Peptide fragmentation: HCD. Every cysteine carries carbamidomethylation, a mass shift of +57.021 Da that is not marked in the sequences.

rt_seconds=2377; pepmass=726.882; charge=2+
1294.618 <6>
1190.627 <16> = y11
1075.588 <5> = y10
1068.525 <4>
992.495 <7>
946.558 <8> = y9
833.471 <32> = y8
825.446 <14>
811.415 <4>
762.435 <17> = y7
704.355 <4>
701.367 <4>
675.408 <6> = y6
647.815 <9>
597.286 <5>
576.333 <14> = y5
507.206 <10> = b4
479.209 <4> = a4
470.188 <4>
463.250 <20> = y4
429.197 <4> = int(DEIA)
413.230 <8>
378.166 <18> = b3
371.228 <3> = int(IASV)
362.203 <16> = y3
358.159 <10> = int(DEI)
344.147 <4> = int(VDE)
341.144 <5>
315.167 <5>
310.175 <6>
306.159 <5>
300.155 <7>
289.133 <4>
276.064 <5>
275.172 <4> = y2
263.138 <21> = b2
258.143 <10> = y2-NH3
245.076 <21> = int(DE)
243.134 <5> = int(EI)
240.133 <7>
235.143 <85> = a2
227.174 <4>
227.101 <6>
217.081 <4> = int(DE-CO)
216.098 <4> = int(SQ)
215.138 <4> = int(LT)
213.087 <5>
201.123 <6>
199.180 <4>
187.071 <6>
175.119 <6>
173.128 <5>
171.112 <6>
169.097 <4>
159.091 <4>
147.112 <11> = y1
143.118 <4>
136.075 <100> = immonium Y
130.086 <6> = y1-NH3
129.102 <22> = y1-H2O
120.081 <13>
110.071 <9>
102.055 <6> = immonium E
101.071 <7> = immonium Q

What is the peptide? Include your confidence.
YVDEIASVLTSQK (secure, 99%)

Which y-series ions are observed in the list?
y1, y2, y3, y4, y5, y6, y7, y8, y9, y10 and y11.